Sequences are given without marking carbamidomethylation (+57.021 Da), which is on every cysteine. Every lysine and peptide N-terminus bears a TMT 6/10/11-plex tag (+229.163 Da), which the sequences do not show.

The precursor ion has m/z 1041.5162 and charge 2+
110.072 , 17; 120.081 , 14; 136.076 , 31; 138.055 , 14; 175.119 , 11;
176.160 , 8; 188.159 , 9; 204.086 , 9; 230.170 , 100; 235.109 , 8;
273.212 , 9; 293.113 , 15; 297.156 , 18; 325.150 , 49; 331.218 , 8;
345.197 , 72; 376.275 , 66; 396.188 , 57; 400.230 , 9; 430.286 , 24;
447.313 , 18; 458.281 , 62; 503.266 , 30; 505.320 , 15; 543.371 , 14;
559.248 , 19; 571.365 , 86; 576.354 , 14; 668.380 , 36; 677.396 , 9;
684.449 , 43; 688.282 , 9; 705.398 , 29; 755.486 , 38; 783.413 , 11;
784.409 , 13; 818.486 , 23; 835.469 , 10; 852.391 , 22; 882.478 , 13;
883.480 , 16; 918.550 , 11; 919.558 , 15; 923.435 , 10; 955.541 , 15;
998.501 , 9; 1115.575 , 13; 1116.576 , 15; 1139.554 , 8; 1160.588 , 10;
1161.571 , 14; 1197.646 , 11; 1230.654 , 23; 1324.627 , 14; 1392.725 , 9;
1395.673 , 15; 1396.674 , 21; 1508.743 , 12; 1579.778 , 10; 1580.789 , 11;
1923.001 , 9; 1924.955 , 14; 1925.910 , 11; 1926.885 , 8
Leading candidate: TGDAYDAIGELFAEQPR
Certainty: moderate
Other candidates: none in contention
Assignments: y1 175.119, y3 400.230, y11 1230.654, y13 1508.743, y14 1579.778, b1 331.218, b3 503.266, b6 852.391, b7 923.435, F immonium 120.081, Y immonium 136.076, tag ion 230.170, y14 13C 1580.789

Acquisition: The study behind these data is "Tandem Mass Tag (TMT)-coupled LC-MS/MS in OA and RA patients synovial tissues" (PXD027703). Source species: Homo sapiens. Sample conditions: run type: fraction series; material: synovial tissue; mixed groups: rheumatoid arthritis pools and osteoarthritis pools; extract: high pH reversed-phase peptide fraction. enzyme=trypsin. Fragmentation was carried out by HCD, with Q Exactive as the instrument.